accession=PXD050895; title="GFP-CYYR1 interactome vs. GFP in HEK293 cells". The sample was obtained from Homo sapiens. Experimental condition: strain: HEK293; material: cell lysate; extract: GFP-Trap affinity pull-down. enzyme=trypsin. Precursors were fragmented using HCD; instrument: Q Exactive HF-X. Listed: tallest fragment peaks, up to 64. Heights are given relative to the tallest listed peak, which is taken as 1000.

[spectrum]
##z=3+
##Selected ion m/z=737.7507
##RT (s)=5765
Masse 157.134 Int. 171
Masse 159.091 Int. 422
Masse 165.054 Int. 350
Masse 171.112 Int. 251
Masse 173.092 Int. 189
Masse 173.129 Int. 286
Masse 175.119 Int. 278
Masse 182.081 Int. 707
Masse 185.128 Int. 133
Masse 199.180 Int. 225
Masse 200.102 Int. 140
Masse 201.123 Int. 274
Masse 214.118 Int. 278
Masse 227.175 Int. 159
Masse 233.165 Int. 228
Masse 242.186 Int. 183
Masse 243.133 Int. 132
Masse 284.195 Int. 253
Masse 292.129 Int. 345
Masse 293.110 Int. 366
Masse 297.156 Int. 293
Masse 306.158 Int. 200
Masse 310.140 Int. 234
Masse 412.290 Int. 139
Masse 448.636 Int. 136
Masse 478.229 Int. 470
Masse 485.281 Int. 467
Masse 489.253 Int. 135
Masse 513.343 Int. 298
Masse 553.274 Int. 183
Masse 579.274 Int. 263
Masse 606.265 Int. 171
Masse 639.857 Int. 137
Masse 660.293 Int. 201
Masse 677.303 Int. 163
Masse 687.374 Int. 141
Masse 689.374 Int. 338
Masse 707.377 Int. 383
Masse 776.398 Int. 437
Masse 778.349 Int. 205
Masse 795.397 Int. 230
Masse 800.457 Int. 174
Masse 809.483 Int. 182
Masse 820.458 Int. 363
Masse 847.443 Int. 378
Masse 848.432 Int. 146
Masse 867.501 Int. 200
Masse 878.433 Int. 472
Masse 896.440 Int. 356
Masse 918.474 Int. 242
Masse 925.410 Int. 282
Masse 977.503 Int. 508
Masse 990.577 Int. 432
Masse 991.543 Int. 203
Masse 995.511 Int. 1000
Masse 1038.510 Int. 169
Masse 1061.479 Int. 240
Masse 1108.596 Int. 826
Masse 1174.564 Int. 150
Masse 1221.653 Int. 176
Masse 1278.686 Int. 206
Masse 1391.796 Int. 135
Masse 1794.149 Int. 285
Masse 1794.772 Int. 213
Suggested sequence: SALSGHLETVILGLLKTPAQY
Confidence: 0.98
Mods: none; Elemental formula: C101H167N25O30; Mass error: -0.4 ppm; Backbone bonds with an ion: 13 of 20; Residues the ladder does not order: S1-H6, L7-E8, P18-A19
Ions assigned:
AL-CO internal: 157.13
LG internal: 171.11
LS-CO internal: 173.13
y1+: 182.08
AL internal: 185.13
IL-CO internal: 199.18
AQ internal: 200.10
LS internal: 201.12
IL internal: 227.18
LK internal: 242.19
LE internal: 243.13
ILG internal: 284.20
y2-H2O+: 292.13
y2-NH3+: 293.11
PAQ internal: 297.16
y2+: 310.14
GLLK internal: 412.29
y4+: 478.23
b10-H2O++: 489.25
b6+: 553.27
y5+: 579.27
b13++: 639.86
y6-H2O+: 689.37
y6+: 707.38
b8+: 795.40
y7+: 820.46
b17++: 867.50
b9-H2O+: 878.43
b9+: 896.44
b10-H2O+: 977.50
y9+: 990.58
b10+: 995.51
b11+: 1108.60
b13+: 1278.69
b14+: 1391.80